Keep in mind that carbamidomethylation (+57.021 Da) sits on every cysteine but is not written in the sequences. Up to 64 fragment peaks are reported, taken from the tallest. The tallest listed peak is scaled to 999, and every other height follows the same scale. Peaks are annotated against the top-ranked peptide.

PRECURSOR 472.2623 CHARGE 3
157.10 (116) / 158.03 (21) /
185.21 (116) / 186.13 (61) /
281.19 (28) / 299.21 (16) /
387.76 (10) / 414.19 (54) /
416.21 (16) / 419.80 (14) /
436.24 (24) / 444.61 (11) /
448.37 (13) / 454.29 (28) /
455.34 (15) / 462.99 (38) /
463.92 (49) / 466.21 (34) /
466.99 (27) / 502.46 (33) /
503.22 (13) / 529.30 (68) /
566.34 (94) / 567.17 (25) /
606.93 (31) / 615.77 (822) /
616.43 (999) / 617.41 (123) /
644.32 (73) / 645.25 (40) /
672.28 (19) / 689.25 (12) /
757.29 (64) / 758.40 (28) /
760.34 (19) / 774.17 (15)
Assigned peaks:
502.46	y9++
615.77	y11++ +VK
185.21	b2+ +AI
606.93	y11-H2O++
157.10	a2+
566.34	b6+ or y10++
Possible peptides:
#1 AIVKPGCSQDVLK (90%)
Mods: only the fixed ones
Chemical formula: C61H107N17O19S
Precursor error: +0.1 ppm
Explained intensity: 38%

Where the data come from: The peptides result from digestion with trypsin. Fragmentation by CID. Low-resolution MS/MS; allow 0.5 m/z on fragment masses.